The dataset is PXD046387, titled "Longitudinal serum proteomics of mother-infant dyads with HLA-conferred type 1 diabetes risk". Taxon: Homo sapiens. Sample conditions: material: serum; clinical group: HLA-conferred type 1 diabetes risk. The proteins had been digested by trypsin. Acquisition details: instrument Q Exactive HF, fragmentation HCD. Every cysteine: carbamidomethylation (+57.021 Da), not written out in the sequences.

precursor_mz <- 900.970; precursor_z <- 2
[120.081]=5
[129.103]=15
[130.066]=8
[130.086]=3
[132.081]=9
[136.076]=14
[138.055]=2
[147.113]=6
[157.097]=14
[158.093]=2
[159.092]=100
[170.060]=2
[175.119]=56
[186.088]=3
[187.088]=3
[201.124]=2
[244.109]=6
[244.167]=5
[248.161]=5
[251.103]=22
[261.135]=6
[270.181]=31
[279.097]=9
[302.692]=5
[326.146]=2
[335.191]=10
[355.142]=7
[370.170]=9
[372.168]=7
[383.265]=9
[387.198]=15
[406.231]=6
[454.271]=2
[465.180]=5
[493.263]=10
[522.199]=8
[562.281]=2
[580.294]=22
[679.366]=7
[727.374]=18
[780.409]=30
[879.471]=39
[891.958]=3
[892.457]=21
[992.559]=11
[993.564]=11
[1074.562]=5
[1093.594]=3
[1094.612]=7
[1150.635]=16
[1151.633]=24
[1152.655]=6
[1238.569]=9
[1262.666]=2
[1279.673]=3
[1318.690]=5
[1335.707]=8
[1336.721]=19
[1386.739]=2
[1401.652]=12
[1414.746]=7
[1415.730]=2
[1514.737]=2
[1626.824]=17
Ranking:
#1 (+43.01)-LLIYGNSNRPSGVPDR - 40%
Measured neutral mass: 1799.925 Da
Peak annotations:
[120.081]=5 [?]
[129.103]=15 [a(1)]
[130.066]=8 [?]
[130.086]=3 [?]
[132.081]=9 [?]
[136.076]=14 [imm Y]
[138.055]=2 [?]
[147.113]=6 [?]
[157.097]=14 [b(1)]
[158.093]=2 [y(1)-NH3]
[159.092]=100 [?]
[170.060]=2 [?]
[175.119]=56 [y(1)]
[186.088]=3 [?]
[187.088]=3 [?]
[201.124]=2 [?]
[244.109]=6 [?]
[244.167]=5 [?]
[248.161]=5 [?]
[251.103]=22 [?]
[261.135]=6 [?]
[270.181]=31 [b(2)]
[279.097]=9 [?]
[302.692]=5 [?]
[326.146]=2 [?]
[335.191]=10 [?]
[355.142]=7 [?]
[370.170]=9 [y(3)-NH3]
[372.168]=7 [?]
[383.265]=9 [b(3)]
[387.198]=15 [y(3)]
[406.231]=6 [?]
[454.271]=2 [?]
[465.180]=5 [?]
[493.263]=10 [?]
[522.199]=8 [?]
[562.281]=2 [?]
[580.294]=22 [?]
[679.366]=7 [?]
[727.374]=18 [y(7)]
[780.409]=30 [?]
[879.471]=39 [?]
[891.958]=3 [p-H2O^2]
[892.457]=21 [p-NH3^2]
[992.559]=11 [?]
[993.564]=11 [?]
[1074.562]=5 [b(9)]
[1093.594]=3 [?]
[1094.612]=7 [?]
[1150.635]=16 [?]
[1151.633]=24 [?]
[1152.655]=6 [?]
[1238.569]=9 [?]
[1262.666]=2 [?]
[1279.673]=3 [?]
[1318.690]=5 [?]
[1335.707]=8 [?]
[1336.721]=19 [?]
[1386.739]=2 [?]
[1401.652]=12 [y(13)-NH3]
[1414.746]=7 [b(13)]
[1415.730]=2 [?]
[1514.737]=2 [y(14)-NH3]
[1626.824]=17 [b(15)]